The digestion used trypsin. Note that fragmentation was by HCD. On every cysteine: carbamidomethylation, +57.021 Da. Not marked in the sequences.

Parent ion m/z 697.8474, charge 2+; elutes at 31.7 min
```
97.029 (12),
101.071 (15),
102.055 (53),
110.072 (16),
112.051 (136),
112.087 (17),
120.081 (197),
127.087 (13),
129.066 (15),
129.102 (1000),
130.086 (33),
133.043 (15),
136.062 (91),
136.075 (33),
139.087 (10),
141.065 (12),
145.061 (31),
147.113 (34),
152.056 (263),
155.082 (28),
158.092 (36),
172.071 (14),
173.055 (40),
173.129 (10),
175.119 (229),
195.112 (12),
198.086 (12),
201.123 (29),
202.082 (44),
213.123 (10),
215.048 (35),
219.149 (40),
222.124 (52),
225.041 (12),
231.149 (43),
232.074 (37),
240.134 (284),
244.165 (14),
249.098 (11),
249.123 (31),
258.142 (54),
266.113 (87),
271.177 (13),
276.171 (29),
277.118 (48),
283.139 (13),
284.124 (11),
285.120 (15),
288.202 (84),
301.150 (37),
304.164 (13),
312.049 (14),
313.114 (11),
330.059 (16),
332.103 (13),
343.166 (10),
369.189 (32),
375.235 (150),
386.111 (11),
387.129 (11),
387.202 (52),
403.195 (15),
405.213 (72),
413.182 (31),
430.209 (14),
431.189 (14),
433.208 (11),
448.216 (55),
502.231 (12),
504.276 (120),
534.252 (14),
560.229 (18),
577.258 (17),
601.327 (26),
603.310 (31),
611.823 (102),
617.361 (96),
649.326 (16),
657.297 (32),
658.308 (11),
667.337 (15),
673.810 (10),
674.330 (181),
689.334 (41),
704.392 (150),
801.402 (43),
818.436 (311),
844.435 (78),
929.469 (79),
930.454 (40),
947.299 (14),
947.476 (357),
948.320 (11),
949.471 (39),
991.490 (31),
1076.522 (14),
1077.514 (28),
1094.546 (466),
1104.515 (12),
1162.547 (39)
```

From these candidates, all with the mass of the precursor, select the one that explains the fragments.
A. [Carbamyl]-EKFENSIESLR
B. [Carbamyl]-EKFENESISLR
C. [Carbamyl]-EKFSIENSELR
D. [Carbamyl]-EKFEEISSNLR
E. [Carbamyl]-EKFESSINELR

[Carbamyl]-EKFENSIESLR, labeled A. The counts of b and y ions that match are 14 for A, 12 for B, 9 for C, 10 for D and 10 for E.

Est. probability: 99%
Explained peaks:
102.055	imm(E)
112.087	imm(R-NH3)
120.081	imm(F)
145.061	a1
158.092	y1-NH3
173.055	b1
173.129	internal-SI-CO
175.119	y1
201.123	internal-SI
202.082	internal-NS
249.123	internal-FE-CO
271.177	y2-NH3
276.171	internal-KF
277.118	internal-FE
283.139	b2-H2O
284.124	b2-NH3
288.202	y2
301.150	b2
375.235	y3
387.202	internal-KFE-H2O
405.213	internal-KFE
430.209	b3-H2O
431.189	b3-NH3
448.216	b3
504.276	y4
560.229	b4-NH3
577.258	b4
603.310	y10-NH3++
611.823	y10++
617.361	y5
689.334	parent-NH3++
704.392	y6
801.402	y7-NH3
818.436	y7
929.469	y8-H2O
930.454	y8-NH3
947.476	y8
1077.514	y9-NH3
1094.546	y9